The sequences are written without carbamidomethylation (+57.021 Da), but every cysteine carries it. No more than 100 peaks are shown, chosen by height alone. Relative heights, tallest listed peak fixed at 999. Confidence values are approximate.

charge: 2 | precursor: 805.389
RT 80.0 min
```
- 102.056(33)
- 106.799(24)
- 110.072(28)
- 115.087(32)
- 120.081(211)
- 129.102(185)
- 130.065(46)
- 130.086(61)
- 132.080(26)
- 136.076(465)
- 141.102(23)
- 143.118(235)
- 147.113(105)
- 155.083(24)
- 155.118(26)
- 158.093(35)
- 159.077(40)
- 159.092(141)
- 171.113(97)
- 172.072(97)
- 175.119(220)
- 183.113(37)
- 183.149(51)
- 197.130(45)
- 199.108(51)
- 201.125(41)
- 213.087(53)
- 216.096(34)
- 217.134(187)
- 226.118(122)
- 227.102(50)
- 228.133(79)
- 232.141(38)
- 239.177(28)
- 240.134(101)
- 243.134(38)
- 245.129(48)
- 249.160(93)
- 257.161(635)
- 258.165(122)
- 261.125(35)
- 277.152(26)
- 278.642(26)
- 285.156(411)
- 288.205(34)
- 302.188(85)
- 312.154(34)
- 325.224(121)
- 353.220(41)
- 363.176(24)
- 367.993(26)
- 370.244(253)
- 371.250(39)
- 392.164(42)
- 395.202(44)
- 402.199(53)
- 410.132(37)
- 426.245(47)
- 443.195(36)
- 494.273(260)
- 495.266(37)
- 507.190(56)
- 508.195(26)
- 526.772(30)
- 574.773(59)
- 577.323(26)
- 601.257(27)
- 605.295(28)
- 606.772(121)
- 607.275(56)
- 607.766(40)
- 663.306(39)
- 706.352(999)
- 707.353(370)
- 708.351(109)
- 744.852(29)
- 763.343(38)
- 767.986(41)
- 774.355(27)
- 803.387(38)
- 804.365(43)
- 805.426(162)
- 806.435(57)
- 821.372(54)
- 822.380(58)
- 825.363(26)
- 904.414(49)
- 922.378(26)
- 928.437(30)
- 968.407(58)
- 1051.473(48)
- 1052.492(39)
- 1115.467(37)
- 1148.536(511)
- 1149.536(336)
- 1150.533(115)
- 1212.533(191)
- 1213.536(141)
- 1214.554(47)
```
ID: GGGILPFM(+15.99)DPDVYGR
Estimated confidence: 99%
Calculated monoisotopic mass: 1608.7606 Da
Explained intensity: 61%
Cleavages seen: 11 of 14
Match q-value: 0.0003
From protein: Uncharacterized protein (PHATRDRAFT_54686, B7G2A6)
Residues: 1057-1071
Taxon: Phaeodactylum tricornutum
Measured neutral mass: 1608.763 Da
Residues whose order the peaks leave open: P10-D11
Marked peaks:
  175.119 y1
  232.141 y2
  395.202 y3
  494.273 y4
  706.352 y6
  821.372 y7
  968.407 y8
  1115.467 y9
  1212.533 y10
  606.772 y10(2+)
  663.306 y11(2+)
  172.072 b3
  285.156 b4
  904.414 b9
  158.093 y1-NH3
  1148.536 y10-CH4SO
  574.773 y10-CH4SO(2+)
  257.161 a4
  228.133 int GGI
  312.154 int PDV
  392.164 int PFM(+15.99)
  507.190 int PFM(+15.99)D
  120.081 imm F
  136.076 imm Y
  258.165 a4 iso1
  508.195 int PFM(+15.99)D iso1
  607.275 y10(2+) iso1
  707.353 y6 iso1
  708.351 y6 iso2
  1149.536 y10-CH4SO iso1
  1150.533 y10-CH4SO iso2
  1213.536 y10 iso1

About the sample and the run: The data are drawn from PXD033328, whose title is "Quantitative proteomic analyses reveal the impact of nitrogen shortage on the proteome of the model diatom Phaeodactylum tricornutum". Organism(s): Phaeodactylum tricornutum. Digestion of the proteins employed trypsin. Fragmentation by HCD; spectra measured on Q Exactive HF.